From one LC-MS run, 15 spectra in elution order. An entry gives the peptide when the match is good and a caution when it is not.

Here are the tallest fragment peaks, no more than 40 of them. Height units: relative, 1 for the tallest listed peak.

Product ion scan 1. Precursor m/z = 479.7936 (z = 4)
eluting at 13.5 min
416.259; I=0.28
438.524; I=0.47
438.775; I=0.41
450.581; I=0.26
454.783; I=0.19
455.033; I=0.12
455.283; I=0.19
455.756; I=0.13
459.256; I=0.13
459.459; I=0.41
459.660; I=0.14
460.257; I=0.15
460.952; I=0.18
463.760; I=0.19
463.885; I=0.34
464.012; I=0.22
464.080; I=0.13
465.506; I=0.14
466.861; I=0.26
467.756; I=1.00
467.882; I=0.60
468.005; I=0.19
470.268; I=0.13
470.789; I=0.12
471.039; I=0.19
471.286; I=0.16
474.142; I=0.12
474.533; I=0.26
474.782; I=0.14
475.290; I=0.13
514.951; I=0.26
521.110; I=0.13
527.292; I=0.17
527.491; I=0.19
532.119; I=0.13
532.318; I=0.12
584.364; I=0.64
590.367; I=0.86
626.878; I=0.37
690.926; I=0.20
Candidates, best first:
1. LERKKVARAAEKGKGKF 0.60
Explained peaks:
- b16 3+, 584.364
- b11 2+, 626.878
- b12 2+, 690.926
- b12 3+, 460.952
- prec-H2O 4+, 475.290
- y9-H2O 2+, 459.256

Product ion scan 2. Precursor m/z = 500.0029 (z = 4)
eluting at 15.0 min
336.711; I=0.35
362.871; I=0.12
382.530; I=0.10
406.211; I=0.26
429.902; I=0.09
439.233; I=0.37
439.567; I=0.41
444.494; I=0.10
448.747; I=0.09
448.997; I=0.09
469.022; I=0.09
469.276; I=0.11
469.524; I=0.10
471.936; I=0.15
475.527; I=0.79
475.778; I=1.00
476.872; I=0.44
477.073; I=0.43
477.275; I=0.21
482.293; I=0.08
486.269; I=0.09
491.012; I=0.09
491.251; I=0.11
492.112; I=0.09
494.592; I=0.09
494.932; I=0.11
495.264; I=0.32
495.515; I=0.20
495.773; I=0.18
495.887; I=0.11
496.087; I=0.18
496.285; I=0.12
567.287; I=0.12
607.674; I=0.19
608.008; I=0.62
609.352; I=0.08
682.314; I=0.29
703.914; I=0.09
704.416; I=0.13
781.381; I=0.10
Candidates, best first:
1. ERRPEPKHDAVDTGRAY 0.90
Share of listed intensity explained: 19%; Backbone bonds with an ion: 4 of 16
Explained peaks:
- b11 3+ iso1, 439.567
- b11 3+, 439.233
- y6, 682.314
- b10 3+, 406.211
- y5, 567.287
- y7, 781.381
- b9 3+, 382.530

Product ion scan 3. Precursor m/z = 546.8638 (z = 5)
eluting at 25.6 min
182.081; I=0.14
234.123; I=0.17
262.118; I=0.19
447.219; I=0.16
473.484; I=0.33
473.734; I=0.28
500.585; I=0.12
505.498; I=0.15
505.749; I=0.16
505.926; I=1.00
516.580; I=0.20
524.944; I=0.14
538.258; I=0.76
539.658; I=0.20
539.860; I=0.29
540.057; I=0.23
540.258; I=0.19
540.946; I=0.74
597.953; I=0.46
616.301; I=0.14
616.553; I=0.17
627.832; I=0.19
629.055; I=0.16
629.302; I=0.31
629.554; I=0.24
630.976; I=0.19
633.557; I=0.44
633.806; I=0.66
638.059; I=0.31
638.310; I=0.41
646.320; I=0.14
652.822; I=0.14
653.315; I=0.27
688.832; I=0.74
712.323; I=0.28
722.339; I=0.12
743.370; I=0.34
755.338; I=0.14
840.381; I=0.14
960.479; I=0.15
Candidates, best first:
1. RGRM[+15.9949]STKEVDEQMLNVQNKNSSY 0.50
2. RGRMSTKEVDEQM[+15.9949]LNVQNKNSSY 0.10
Too few site-determining ions to place the modification firmly.
Explained peaks (top candidate):
- b15 3+, 597.953
- y6, 712.323
- b11 2+, 653.315
- b16 3+, 630.976
- y1, 182.081
- y7, 840.381

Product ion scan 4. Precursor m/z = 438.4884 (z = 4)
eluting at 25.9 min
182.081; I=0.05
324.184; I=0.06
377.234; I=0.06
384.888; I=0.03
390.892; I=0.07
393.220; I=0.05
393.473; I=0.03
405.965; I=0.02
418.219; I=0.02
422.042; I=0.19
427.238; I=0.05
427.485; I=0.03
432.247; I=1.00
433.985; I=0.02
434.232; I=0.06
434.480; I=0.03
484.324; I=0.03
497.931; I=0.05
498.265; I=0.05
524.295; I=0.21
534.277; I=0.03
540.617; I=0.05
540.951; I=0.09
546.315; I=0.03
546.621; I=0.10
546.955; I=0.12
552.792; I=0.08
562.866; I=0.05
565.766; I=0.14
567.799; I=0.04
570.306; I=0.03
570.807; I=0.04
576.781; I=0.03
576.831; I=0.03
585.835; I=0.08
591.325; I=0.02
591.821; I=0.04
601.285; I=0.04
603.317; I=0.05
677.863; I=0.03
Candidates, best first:
1. RNFKASAVTELHHQL 0.99
Share of listed intensity explained: 22%; Backbone bonds with an ion: 8 of 14
Explained peaks:
- b14 3+ iso1, 540.951
- b10 2+, 552.792
- y5 2+, 324.184
- prec-NH3 4+, 434.232
- b13 3+ iso1, 498.265
- b14 3+, 540.617
- b13 3+, 497.931
- y11 2+, 603.317
- y10 2+, 567.799
- prec-NH3 4+ iso1, 434.480
- y4, 534.277
- b12 2+, 677.863
- b4, 546.315
- prec-H2O 4+, 433.985
- b3, 418.219

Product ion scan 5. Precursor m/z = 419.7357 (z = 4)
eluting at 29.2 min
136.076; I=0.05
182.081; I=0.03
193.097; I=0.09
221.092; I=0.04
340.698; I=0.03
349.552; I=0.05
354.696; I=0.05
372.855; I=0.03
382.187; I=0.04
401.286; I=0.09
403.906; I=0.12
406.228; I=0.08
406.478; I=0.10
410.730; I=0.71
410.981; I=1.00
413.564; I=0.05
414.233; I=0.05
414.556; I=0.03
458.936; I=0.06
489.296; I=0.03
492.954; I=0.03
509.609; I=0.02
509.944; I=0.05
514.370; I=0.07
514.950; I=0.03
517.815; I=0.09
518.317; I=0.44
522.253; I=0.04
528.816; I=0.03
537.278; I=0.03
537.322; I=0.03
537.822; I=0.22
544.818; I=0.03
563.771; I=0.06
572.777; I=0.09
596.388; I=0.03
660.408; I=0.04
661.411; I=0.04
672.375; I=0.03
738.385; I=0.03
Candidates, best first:
1. EATGKTSKEETLRLL 0.90
Share of listed intensity explained: 9%; Backbone bonds with an ion: 4 of 14
Explained peaks:
- y3, 401.286
- b11-H2O 2+, 572.777
- y4, 514.370
- y12 3+, 458.936
- b10-H2O 2+, 522.253
- y9 2+, 544.818

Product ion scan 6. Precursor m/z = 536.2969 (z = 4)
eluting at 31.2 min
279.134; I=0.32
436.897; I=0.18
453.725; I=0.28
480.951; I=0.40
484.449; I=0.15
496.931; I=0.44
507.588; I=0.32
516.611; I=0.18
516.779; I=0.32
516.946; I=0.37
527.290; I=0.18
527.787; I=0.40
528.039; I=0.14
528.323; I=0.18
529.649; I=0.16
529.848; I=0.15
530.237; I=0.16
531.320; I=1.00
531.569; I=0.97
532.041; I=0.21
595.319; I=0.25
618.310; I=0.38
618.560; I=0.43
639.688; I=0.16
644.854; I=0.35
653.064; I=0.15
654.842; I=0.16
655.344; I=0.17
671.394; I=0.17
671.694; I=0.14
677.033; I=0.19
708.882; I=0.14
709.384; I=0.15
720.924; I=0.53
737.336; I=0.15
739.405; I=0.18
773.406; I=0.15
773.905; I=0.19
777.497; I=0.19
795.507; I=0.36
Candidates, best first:
1. IIRSINHPEEVQETVHKL 0.90
Share of listed intensity explained: 19%; Backbone bonds with an ion: 6 of 17
Explained peaks:
- b11 2+, 644.854
- b10 2+, 595.319
- prec-NH3 4+, 532.041
- b13 2+ iso1, 773.905
- y17 3+, 677.033
- y11 3+, 436.897
- y11 2+ iso1, 655.344
- y11 2+, 654.842
- b13 2+, 773.406
- y6-NH3, 709.384
- b12 2+, 708.882

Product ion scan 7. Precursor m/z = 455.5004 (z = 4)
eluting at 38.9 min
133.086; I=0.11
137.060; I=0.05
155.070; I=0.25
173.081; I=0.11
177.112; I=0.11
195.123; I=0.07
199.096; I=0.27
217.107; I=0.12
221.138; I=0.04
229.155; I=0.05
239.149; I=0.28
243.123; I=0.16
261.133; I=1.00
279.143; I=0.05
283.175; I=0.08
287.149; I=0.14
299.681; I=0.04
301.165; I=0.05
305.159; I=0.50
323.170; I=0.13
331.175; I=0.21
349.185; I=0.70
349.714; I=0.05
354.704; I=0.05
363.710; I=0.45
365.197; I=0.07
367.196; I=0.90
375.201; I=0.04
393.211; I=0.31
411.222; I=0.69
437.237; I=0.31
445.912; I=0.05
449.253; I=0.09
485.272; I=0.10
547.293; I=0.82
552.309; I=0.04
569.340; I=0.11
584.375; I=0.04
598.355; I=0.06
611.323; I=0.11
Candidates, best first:
1. KAVGELQPNGKREVFF 0.75
Explained peaks:
- y9 2+, 547.293
- y5 2+, 349.185
- b7 2+, 363.710
- y10 2+, 611.323
- b5, 485.272
- y9 3+, 365.197
- b6, 598.355
- b7-H2O 2+, 354.704
- b6 2+, 299.681

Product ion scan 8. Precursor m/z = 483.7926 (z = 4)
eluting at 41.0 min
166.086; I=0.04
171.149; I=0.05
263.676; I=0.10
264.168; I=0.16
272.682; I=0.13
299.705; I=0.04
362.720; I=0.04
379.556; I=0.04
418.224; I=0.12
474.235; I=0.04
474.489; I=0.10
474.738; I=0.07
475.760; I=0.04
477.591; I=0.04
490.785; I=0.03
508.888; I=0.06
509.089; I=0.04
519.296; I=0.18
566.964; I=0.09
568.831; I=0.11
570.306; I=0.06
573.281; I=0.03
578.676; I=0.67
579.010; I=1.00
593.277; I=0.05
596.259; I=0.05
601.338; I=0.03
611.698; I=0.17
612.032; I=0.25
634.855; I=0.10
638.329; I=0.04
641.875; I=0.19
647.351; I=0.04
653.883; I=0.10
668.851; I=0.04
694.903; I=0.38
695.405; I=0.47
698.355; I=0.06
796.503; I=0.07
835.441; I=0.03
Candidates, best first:
1. VVARSIGLVGHALDQKRL 0.90
Share of listed intensity explained: 71%; Backbone bonds with an ion: 7 of 17
Explained peaks:
- y16 3+ iso1, 579.010
- y16 3+, 578.676
- b14 2+ iso1, 695.405
- b14 2+, 694.903
- y17 3+ iso1, 612.032
- y9 2+, 519.296
- y17 3+, 611.698
- y4-NH3 2+, 264.168
- y4 2+, 272.682
- y10 2+, 568.831
- y12 2+, 653.883
- b8, 796.503
- a2, 171.149
- y10 3+, 379.556
- y8 2+, 490.785

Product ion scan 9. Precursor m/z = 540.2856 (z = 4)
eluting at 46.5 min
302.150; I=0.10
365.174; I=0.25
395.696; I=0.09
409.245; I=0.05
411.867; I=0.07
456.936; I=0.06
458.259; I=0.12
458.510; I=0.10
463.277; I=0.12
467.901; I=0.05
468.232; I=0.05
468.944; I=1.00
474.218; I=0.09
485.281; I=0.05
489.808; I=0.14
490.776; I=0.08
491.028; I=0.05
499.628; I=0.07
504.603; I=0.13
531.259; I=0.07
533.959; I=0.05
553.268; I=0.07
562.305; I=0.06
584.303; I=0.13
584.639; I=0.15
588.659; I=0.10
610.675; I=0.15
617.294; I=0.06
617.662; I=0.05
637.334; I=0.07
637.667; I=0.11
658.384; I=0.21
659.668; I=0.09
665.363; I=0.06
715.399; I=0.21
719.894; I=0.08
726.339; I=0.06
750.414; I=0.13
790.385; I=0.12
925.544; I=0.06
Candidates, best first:
1. RRWDDPAAHQPALQDRLL 0.60
Explained peaks:
- b5 2+, 365.174
- y13 2+, 715.399
- y8 2+, 463.277
- b9 2+, 553.268
- b10 3+, 411.867
- b10 2+, 617.294
- y8, 925.544
- b12 3+ iso1, 468.232
- b12 3+, 467.901

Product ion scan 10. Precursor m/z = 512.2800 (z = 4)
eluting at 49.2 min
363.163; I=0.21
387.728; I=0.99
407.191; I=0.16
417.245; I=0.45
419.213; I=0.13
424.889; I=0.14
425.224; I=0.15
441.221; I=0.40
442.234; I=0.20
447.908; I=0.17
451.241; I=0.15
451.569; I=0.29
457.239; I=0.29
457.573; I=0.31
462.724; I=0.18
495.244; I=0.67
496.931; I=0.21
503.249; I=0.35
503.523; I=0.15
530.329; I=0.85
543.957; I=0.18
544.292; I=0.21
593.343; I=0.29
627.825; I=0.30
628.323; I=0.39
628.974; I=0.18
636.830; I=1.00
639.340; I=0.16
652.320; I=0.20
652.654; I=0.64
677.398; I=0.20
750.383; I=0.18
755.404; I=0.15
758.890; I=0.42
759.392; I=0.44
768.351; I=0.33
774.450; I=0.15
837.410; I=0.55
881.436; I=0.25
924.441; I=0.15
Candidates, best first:
1. ITGESRKAVENSPFLERL 0.60
Explained peaks:
- b12 2+, 636.830
- y6 2+, 387.728
- y4, 530.329
- y3, 417.245
- b14 2+ iso1, 759.392
- b14 2+, 758.890
- b12-H2O 2+ iso1, 628.323
- b13 3+ iso1, 457.573
- b12-H2O 2+, 627.825
- b13 3+, 457.239
- b15 3+ iso1, 544.292
- y5, 677.398
- b15 3+, 543.957
- b14-NH3 2+, 750.383
- b12 3+ iso1, 425.224
- b7-NH3, 755.404
- y6, 774.450
- b12 3+, 424.889

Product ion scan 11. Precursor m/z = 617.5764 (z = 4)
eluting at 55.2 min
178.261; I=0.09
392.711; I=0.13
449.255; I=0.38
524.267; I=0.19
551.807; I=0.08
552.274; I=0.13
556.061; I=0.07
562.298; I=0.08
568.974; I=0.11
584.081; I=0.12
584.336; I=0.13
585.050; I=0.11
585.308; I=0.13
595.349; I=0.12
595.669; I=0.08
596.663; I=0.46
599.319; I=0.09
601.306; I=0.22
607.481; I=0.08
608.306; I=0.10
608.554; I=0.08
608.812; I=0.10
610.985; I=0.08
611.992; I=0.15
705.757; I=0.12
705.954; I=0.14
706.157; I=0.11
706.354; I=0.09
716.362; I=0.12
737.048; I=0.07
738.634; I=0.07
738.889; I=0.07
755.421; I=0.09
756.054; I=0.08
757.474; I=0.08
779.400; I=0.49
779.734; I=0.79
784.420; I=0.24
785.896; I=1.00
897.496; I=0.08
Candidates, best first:
1. KEAVDAAVIPAPDKAALRDEM[+15.9949]GAL 0.60
Explained peaks:
- y15 2+, 785.896
- b23 3+ iso1, 779.734
- b23 3+, 779.400
- b9 2+, 449.255
- b8, 784.420
- y15 3+, 524.267
- b8 2+, 392.711
- b9, 897.496

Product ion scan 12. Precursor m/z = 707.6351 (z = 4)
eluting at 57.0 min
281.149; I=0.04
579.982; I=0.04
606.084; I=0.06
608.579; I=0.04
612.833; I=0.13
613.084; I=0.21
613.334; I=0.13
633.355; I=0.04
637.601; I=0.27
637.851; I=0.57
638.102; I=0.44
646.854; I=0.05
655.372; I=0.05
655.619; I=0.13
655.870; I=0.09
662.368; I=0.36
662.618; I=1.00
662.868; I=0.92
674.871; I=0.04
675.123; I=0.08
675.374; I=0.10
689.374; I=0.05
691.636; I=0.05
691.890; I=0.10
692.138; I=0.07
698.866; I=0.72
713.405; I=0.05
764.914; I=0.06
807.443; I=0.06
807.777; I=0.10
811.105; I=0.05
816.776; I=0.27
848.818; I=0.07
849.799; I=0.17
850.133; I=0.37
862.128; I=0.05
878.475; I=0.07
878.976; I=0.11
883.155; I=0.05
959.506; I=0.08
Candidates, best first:
1. LAGVREVKDM[+15.9949]AIVAQTGLGAARSHVVY 0.60
Explained peaks:
- b25 3+ iso1, 850.133
- b24 3+, 816.776
- b25 3+, 849.799
- b17 2+ iso1, 878.976
- prec-CH4SO 4+ iso1, 691.890
- y9, 959.506
- b17 2+, 878.475
- prec-CH4SO 4+ iso2, 692.138
- y15 2+, 764.914
- prec-CH4SO 4+, 691.636
- y2, 281.149

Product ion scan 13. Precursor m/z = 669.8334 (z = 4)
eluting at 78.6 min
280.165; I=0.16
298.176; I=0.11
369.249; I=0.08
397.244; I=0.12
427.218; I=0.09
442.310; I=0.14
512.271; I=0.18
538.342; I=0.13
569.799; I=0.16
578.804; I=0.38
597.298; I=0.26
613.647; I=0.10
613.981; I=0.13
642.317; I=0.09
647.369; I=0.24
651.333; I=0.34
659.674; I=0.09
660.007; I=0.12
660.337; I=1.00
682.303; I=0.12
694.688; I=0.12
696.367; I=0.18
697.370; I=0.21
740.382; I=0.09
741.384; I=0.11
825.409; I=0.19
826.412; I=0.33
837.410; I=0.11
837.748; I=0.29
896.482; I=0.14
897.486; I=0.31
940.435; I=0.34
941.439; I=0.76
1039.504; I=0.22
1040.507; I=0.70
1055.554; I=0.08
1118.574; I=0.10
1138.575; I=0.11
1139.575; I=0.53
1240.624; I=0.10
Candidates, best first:
1. SDRYKEFKDINTEVLGVSVDSQF 0.60
Explained peaks:
- b20-H2O 2+, 1139.575
- b22 3+, 837.748
- b15 3+ iso1, 613.981
- b18 3+, 694.688
- y6, 682.303
- b15 3+, 613.647

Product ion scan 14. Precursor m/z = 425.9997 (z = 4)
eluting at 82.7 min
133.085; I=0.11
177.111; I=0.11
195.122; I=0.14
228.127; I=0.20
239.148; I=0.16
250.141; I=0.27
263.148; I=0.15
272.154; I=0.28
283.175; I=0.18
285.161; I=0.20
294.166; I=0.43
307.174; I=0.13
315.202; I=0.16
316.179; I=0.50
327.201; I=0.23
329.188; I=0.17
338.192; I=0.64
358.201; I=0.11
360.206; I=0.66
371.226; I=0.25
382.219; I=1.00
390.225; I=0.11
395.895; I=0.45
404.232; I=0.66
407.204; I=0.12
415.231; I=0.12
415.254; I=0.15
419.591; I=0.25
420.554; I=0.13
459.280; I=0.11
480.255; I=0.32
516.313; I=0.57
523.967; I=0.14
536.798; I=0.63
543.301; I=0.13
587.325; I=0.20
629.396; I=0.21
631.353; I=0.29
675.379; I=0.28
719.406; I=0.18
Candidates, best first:
1. RSPHGVPIDLLDRLL 0.90
Share of listed intensity explained: 23%; Backbone bonds with an ion: 4 of 14
Explained peaks:
- b10 2+, 536.798
- y4, 516.313
- b11 3+, 395.895
- b9 2+, 480.255
- y5, 629.396
- y5 2+, 315.202
- b14 3+, 523.967
- b10 3+, 358.201

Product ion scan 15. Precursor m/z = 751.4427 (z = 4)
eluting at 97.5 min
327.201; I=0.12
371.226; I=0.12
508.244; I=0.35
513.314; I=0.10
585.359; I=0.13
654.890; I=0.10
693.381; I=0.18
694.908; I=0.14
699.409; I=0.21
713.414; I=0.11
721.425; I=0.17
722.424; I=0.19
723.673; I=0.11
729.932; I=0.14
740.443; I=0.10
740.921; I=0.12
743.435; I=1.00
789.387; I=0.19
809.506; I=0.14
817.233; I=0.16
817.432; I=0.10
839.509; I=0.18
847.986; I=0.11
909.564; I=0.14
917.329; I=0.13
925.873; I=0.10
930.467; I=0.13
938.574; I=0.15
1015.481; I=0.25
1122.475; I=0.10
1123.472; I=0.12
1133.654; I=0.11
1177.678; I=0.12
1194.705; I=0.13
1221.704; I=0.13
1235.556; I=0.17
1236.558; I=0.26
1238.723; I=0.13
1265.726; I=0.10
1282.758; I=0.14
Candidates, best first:
1. IC[+57.0215]EKRISGLQSLLPVLEKVVQVQRPL 0.90
Share of listed intensity explained: 18%; Backbone bonds with an ion: 7 of 25
Explained peaks:
- y7, 839.509
- b12 2+, 693.381
- y8, 938.574
- y16 2+, 909.564
- y14 2+, 809.506
- b13-H2O 2+, 740.921
- b15 2+, 847.986
- y6, 740.443
- y4, 513.314

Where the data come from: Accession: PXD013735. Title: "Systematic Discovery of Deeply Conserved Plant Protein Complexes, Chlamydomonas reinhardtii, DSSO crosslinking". Source species: Chlamydomonas reinhardtii. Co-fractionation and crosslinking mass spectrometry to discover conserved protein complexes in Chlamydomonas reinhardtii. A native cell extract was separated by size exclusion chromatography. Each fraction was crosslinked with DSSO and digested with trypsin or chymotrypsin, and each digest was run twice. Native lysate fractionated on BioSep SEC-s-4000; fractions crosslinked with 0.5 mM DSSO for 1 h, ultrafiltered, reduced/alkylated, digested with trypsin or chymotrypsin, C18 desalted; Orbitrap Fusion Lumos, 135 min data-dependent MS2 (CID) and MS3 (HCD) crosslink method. Recorded for this sample: run type: fraction series; strain: UTEX 90; material: whole-cell native extract; treatment: DSSO crosslinking (0.5 mM, 1 hour); extract: size exclusion chromatography fraction of native extract; fraction: SEC fraction 19. The enzyme used for digestion was chymotrypsin. Setup: Orbitrap Fusion Lumos, CID.